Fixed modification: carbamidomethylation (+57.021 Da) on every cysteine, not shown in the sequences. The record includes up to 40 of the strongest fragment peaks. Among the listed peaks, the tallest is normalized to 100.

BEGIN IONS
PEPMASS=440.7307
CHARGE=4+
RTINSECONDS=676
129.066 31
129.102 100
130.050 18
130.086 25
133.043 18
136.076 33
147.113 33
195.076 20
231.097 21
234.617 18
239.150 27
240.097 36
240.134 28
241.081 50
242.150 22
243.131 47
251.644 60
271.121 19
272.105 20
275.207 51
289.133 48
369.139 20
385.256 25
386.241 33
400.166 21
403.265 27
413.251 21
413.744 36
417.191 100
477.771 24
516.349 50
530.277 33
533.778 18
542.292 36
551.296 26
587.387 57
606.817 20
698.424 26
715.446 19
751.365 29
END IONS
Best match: CKQLEEEQQALQKK, firm
Modified residues: only the fixed ones | Formula: C73H126N22O26S | Intensity explained: 64% | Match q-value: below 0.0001 | Neutral mass: 1758.894 Da | Stretches of unproven order: C1-K2, E6-Q8
Peak labels: 129.102 y1-H2O, 130.086 y1-NH3, 133.043 a1, 147.113 y1, 242.150 internal QL, 271.121 b2-H2O, 272.105 b2-NH3, 275.207 y2, 289.133 b2, 385.256 y3-H2O, 386.241 y3-NH3, 400.166 b3-NH3, 403.265 y3, 413.744 y7-NH3(2+), 417.191 b3, 477.771 y8-H2O(2+), 516.349 y4, 530.277 b4, 542.292 y9-H2O(2+), 551.296 y9(2+), 587.387 y5, 606.817 y10-H2O(2+), 698.424 y6-NH3, 715.446 y6

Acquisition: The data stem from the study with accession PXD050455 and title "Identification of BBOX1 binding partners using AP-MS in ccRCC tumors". The origin of the sample is Homo sapiens. The peptides come from proteins digested with trypsin. The spectra come from Q Exactive HF, and fragmentation was by HCD.